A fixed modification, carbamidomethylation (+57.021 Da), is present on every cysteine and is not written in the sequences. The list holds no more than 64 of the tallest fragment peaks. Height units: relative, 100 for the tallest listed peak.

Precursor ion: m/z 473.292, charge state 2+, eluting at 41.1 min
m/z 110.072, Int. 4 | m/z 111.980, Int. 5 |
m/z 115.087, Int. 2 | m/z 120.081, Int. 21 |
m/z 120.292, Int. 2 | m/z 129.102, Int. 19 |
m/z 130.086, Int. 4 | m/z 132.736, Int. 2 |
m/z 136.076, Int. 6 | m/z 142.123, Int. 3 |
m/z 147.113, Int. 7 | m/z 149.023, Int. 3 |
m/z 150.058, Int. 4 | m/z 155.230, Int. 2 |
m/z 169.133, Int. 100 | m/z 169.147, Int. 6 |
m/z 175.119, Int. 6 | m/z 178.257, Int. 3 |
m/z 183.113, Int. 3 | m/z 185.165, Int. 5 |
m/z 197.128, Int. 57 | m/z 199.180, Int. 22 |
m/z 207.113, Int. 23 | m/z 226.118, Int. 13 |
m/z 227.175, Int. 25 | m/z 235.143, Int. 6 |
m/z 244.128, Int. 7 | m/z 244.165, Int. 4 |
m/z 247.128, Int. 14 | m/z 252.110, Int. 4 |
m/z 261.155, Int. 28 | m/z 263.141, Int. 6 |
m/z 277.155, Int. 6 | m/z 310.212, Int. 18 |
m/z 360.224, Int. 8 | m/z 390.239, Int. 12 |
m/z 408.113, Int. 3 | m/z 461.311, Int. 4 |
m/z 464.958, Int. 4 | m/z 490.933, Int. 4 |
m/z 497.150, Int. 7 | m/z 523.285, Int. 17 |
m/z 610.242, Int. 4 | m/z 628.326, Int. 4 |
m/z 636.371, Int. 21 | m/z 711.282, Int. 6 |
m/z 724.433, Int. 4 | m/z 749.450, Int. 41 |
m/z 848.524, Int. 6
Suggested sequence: PVILYVNK
Estimated confidence: firm
Modified residues: none
Calculated monoisotopic mass: 944.5695 Da
Explained intensity: 71%
Taxon: Homo sapiens
Neutral mass: 944.569 Da
Order taken from the database: none
Labelled peaks:
129.102	y1-H2O
130.086	y1-NH3
136.076	immonium Y
147.113	y1
169.133	a2
197.128	b2
199.180	int IL-CO
227.175	int IL
235.143	int YV-CO
244.128	y2-NH3
261.155	y2
263.141	int YV
277.155	int LY
310.212	b3
360.224	y3
390.239	int ILY
523.285	y4
636.371	y5
749.450	y6
848.524	y7

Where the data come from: Sample origin: Homo sapiens. The fragments were produced by HCD.